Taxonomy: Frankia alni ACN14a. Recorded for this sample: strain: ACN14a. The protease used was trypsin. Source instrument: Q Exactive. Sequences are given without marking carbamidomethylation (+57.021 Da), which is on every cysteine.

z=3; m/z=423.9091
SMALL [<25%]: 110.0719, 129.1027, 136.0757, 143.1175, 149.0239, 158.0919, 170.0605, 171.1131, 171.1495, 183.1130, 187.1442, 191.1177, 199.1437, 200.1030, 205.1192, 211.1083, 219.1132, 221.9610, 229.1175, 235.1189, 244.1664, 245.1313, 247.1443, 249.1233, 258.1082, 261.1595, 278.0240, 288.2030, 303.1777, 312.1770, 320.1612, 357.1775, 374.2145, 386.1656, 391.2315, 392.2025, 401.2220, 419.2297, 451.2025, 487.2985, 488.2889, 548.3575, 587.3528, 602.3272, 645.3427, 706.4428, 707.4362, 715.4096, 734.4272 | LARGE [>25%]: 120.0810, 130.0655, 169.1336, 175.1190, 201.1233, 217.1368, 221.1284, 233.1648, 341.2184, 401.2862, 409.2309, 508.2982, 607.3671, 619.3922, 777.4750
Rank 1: LMTFAVVVPHR
Reliability: confident, 99%
Formula: C59H96N16O13S | Theoretical neutral mass: 1268.7063 Da | Precursor mass error: -0.7 ppm | Bonds covered: 8 of 10 | Organism: Frankia alni
Explained peaks: 120.0810 -> immonium F | 409.2309 -> y3 | 175.1190 -> y1 | 217.1368 -> a2 | 607.3671 -> y5 | 777.4750 -> y7 | 508.2982 -> y4 | 320.1612 -> TFA internal | 706.4428 -> y6 | 205.1192 -> y3(2+) | 245.1313 -> b2 | 110.0719 -> immonium H | 392.2025 -> y3-NH3 | 645.3427 -> b6-H2O | 419.2297 -> TFAV internal | 158.0919 -> y1-NH3 | 312.1770 -> y2 | 451.2025 -> MTFA internal